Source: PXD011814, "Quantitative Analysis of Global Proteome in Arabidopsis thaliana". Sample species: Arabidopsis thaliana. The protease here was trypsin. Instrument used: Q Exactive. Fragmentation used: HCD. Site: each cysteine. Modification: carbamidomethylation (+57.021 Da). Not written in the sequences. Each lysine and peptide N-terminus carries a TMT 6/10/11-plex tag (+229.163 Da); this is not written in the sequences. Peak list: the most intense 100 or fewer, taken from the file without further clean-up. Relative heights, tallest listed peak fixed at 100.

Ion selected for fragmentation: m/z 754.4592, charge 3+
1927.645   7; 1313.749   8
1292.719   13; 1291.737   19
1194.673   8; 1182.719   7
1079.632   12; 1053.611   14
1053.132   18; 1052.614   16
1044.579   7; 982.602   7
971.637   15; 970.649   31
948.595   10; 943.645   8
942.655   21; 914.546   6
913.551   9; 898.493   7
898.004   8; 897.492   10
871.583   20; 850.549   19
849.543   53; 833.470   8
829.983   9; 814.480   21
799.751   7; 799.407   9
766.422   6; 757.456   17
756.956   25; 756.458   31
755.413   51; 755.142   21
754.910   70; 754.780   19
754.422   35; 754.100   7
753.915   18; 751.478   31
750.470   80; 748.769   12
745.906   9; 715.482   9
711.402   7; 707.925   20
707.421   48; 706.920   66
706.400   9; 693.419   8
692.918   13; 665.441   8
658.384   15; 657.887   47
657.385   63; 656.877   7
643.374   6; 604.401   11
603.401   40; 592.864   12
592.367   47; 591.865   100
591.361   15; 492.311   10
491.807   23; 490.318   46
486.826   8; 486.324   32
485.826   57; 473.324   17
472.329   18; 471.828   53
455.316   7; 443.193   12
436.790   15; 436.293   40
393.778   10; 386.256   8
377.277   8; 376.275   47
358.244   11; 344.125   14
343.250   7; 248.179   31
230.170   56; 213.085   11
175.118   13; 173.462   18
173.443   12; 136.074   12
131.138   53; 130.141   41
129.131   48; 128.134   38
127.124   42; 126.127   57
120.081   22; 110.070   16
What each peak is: 376.275 (y1) | 490.318 (y2) | 603.401 (y3) | 750.470 (y4) | 849.543 (y5) | 948.595 (y6) | 1079.632 (y7) | 1194.673 (y8) | 1291.737 (y9) | 715.482 (b2) | 358.244 (b2^2) | 871.583 (b4) | 436.293 (b4^2) | 970.649 (b5) | 485.826 (b5^2) | 1182.719 (b7) | 591.865 (b7^2) | 1313.749 (b8) | 657.385 (b8^2) | 706.920 (b9^2) | 756.458 (b10^2) | 829.983 (b11^2) | 748.769 (precursor-17^3) | 213.085 (int. PD) | 344.125 (int. PDM) | 443.193 (int. VPDM) | 120.081 (immonium F) | 230.170 (intact tag) | 126.127 (reporter) | 127.124 (reporter) | 128.134 (reporter) | 129.131 (reporter) | 130.141 (reporter) | 131.138 (reporter) | 377.277 (y1 13C) | 486.324 (b5^2 13C) | 486.826 (b5^2 13C2) | 592.367 (b7^2 13C) | 592.864 (b7^2 13C2) | 604.401 (y3 13C) | 657.887 (b8^2 13C) | 658.384 (b8^2 13C2) | 707.421 (b9^2 13C) | 707.925 (b9^2 13C2) | 751.478 (y4 13C) | 756.956 (b10^2 13C) | 757.456 (b10^2 13C2) | 850.549 (y5 13C)
Proposed peptide: KQVGVPDMVVFLNK, firm
Modifications: only the fixed ones
Calculated monoisotopic mass: 2260.3586 Da
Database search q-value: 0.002
Measured neutral mass: 2260.356 Da
Specificity: one end was not made by the enzyme
Residues whose order the peaks leave open: K1-Q2, V3-G4